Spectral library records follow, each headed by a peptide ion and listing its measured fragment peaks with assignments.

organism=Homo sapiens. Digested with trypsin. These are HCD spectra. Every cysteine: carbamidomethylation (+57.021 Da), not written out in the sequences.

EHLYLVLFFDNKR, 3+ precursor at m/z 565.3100
101.072 : 18
102.056 : 12 [a1]
104.054 : 5
110.072 : 44 [imm H]
115.087 : 5
120.081 : 100 [imm F]
129.067 : 7
129.103 : 68
130.066 : 9
130.087 : 11
133.086 : 5
136.076 : 54 [imm Y]
141.103 : 7
143.118 : 10
147.113 : 17
155.082 : 7
157.134 : 9
158.093 : 5 [y1-NH3]
159.092 : 7
159.114 : 5
173.129 : 12
175.119 : 43 [y1]
178.054 : 5
183.114 : 6
183.149 : 6
185.165 : 8 [internal LV-CO]
187.108 : 8
187.144 : 6
197.129 : 6
199.181 : 5
201.124 : 12
213.087 : 7
213.160 : 6 [internal LV]
215.140 : 5
221.104 : 6
229.119 : 6
233.164 : 7
249.099 : 12 [b2-H2O]
249.160 : 7 [internal LY-CO]
251.151 : 7 [internal HL]
267.109 : 13 [b2]
277.156 : 7 [internal LY]
288.203 : 8
380.193 : 13 [b3]
417.257 : 12 [y3]
525.245 : 6 [b4-H2O]
526.260 : 14
532.281 : 13 [y4]
543.255 : 7 [b4]
546.303 : 12
548.420 : 19
602.844 : 5
611.358 : 7
629.328 : 5
639.344 : 8
656.345 : 10 [b5]
679.352 : 21 [y5]
698.323 : 10
755.407 : 7 [b6]
767.405 : 6
768.405 : 7
774.438 : 7
826.420 : 19 [y6]
939.506 : 9 [y7]
Probability: 0.99

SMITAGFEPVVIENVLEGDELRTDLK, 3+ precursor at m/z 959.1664
104.053 : 8 [imm M]
120.081 : 18 [imm F]
129.103 : 8 [y1-H2O]
143.082 : 38
145.097 : 6 [internal TA-CO]
147.113 : 10 [y1]
169.134 : 13 [internal PV-CO]
173.092 : 8 [internal TA]
177.103 : 9 [internal GF-CO]
187.145 : 8 [internal IT-CO]
191.085 : 60 [a2]
197.129 : 28 [internal PV]
205.098 : 8 [internal GF]
215.140 : 24 [internal IT]
219.080 : 100 [b2]
230.114 : 8 [internal TAG]
242.114 : 7
260.198 : 26 [y2]
268.167 : 5
277.118 : 5 [internal FE]
287.143 : 5
296.198 : 16 [internal PVV]
328.167 : 4
332.165 : 20 [b3]
334.138 : 4 [internal GFE]
349.188 : 5
355.145 : 7
359.197 : 5
373.154 : 16
391.165 : 5
409.282 : 4 [internal PVVI]
415.202 : 17 [b4-H2O]
430.177 : 5
433.213 : 16 [b4]
468.228 : 5
476.266 : 4
486.238 : 12 [b5-H2O]
504.249 : 5 [b5]
506.224 : 5
538.327 : 4 [internal PVVIE]
543.261 : 5 [b6-H2O]
569.332 : 5
872.463 : 5 [y15²⁺]
874.503 : 8 [y7]
922.000 : 4 [y16²⁺]
922.496 : 6 [y16²⁺ iso1]
1020.059 : 30 [y18²⁺]
1020.559 : 44 [y18²⁺ iso1]
1046.549 : 11 [y9]
1076.073 : 6 [y19-NH3²⁺]
1084.578 : 9 [y19²⁺]
1158.116 : 6 [y20²⁺]
1158.611 : 11 [y20²⁺ iso1]
1175.591 : 7 [y10]
1186.627 : 18 [y21²⁺]
1187.125 : 32 [y21²⁺ iso1]
1222.155 : 7 [y22²⁺]
1222.646 : 15 [y22²⁺ iso1]
1272.679 : 9 [y23²⁺]
1273.172 : 16 [y23²⁺ iso1]
1288.678 : 9 [y11]
1501.783 : 4 [y13]
1630.833 : 5 [y14]
1743.923 : 4 [y15]
Probability: 0.99

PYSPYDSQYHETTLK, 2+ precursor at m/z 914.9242
101.379 : 3
106.971 : 3
118.844 : 3
129.102 : 14 [y1-H2O]
136.075 : 17 [imm Y]
147.113 : 17 [y1]
161.211 : 3
185.092 : 7 [internal SP]
204.086 : 7
204.134 : 4
221.129 : 6
233.109 : 4
233.129 : 86 [a2]
242.908 : 3
251.103 : 9 [internal YS]
260.196 : 7 [y2]
261.124 : 70 [b2]
330.145 : 5 [b3-H2O]
348.155 : 100 [b3]
361.246 : 6 [y3]
365.384 : 3
376.150 : 6 [internal PYD]
462.292 : 23 [y4]
463.181 : 8 [internal SPYD]
478.785 : 4
504.207 : 4
591.334 : 15 [y5]
624.361 : 3
637.249 : 3
692.822 : 6 [y11²⁺]
693.321 : 6 [y11²⁺ iso1]
723.295 : 12 [b6]
728.385 : 14
741.349 : 83 [y12²⁺]
775.855 : 22 [y13-H2O²⁺]
776.360 : 33 [y13-H2O²⁺ iso1]
784.868 : 72 [y13²⁺]
802.414 : 5
802.927 : 4
866.395 : 7 [y14²⁺]
891.450 : 13 [y7]
905.907 : 16
1106.557 : 26 [y9]
1107.536 : 7
1163.289 : 4
1221.573 : 22 [y10]
1222.562 : 12
1384.619 : 6
1481.391 : 3
1481.688 : 53 [y12]
1482.704 : 56 [y12 iso1]
1483.667 : 14
1568.689 : 14
1569.677 : 19
1731.824 : 4
Probability: 0.99